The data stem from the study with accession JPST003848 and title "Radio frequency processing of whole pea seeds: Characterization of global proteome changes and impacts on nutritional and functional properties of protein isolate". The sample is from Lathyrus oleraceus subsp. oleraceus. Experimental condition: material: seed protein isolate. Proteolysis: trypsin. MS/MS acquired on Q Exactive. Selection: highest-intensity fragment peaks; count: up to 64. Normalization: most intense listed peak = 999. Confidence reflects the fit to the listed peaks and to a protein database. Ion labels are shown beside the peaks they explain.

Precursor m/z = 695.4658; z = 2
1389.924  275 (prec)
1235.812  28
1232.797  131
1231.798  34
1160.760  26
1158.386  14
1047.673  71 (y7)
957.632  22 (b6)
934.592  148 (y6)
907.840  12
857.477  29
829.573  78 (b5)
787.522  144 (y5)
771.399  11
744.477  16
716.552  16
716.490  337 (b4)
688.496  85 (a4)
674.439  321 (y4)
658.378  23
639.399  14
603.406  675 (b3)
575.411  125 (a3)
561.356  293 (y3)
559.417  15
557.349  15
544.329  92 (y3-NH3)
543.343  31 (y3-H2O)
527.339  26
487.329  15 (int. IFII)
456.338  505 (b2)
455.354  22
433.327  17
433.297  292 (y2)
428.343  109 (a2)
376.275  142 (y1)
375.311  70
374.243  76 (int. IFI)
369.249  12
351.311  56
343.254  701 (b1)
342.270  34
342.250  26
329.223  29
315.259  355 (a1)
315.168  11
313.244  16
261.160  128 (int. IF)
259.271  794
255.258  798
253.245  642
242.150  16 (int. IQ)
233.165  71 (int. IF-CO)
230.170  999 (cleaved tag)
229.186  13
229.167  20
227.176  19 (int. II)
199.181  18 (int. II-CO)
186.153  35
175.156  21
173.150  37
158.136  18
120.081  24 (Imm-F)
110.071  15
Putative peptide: (tmt)-LIFIIQGK(tmt)
Estimated confidence: very high
Elemental formula: C62[13C]8H118N12[15N]2O14; Theoretical neutral mass: 1388.9161 Da; Explained intensity: 67%; Cleavage: one end was not made by the enzyme; Order not shown by the fragments: none